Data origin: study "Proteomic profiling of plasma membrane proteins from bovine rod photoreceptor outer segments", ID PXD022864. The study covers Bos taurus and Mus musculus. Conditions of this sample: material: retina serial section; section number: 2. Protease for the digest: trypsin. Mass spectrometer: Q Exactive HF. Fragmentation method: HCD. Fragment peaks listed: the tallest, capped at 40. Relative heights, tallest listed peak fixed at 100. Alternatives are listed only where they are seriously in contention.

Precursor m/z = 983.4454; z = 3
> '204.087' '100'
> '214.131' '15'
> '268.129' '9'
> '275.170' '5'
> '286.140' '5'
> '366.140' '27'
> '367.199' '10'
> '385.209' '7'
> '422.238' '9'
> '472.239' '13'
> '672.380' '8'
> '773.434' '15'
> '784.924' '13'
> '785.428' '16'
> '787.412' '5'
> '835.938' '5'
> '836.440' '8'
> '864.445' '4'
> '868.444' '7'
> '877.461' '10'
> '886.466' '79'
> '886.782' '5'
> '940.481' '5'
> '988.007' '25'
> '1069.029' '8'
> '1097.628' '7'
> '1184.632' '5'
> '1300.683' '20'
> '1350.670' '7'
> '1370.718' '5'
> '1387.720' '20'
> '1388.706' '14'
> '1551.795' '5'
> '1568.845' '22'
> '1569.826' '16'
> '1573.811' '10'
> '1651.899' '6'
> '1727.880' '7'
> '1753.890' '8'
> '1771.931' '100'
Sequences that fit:
  TPSVSPN(+1378.48)ITHLFQK selected as M+1 (probable)
PTMs: an N-glycan of composition HexNAc2Hex6 on N7
Theoretical neutral mass: 2946.3115 Da
Cleavages seen: 8 of 13
Precursor neutral mass: 2947.314 Da (M+1 peak)
Stretches of unproven order: T1-P2, P6-I8, H10-L11, Q13-K14
Assignments:
- HexNAc oxonium, 204.087
- b3-H2O, 268.129
- y2, 275.170
- b3, 286.140
- HexHexNAc oxonium, 366.140
- b4-H2O, 367.199
- b4, 385.209
- y3, 422.238
- b5, 472.239
- y5, 672.380
- y6, 773.434
- Y0++, 784.924
- Y0++ M+1, 785.428
- Y1++, 886.466
- Y2++, 988.007
- Y3++, 1069.029
- y9, 1097.628
- y10, 1184.632
- y12, 1370.718
- Y0, 1568.845
- Y1, 1771.931